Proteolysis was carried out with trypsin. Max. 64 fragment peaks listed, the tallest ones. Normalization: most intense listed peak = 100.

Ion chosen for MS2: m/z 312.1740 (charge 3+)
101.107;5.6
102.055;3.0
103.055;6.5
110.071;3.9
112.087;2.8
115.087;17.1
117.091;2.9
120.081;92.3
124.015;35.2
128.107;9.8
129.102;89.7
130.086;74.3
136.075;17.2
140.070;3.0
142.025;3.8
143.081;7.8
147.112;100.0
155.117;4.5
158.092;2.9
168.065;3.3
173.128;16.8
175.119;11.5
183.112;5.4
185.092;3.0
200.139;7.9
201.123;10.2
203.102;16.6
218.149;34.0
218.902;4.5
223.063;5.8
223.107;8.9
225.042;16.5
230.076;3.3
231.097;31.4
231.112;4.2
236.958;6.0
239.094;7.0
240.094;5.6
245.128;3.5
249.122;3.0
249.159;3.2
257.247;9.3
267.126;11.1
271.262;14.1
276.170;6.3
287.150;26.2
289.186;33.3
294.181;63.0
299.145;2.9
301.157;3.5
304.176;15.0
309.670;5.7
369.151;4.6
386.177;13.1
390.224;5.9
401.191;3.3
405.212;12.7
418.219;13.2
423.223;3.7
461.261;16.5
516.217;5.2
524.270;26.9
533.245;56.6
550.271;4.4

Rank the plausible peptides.
FRNDIAAK, probability 99%

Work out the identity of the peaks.
imm. K 101.107, imm. R-NH3 112.087, internal AA-CO 115.087, imm. F 120.081, y1-H2O+ 129.102, y1-NH3+ 130.086, internal AA 143.081, y1+ 147.112, y2-H2O+ 200.139, y2-NH3+ 201.123, y2+ 218.149, internal ND 230.076, b4++ 267.126, b2-NH3+ 287.150, y3+ 289.186, b2+ 304.176, internal RND 386.177, a3+ 390.224, b3-NH3+ 401.191, b3+ 418.219, b4-NH3+ 516.217, b4+ 533.245

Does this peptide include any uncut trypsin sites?
1 (after R2).

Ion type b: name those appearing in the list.
b2, b3 and b4.

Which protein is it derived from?
Myoglobin (Mb, Q9QZ76), residues 139 to 146 (other genes whose proteins hold it: 1).

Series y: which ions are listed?
y1, y2 and y3.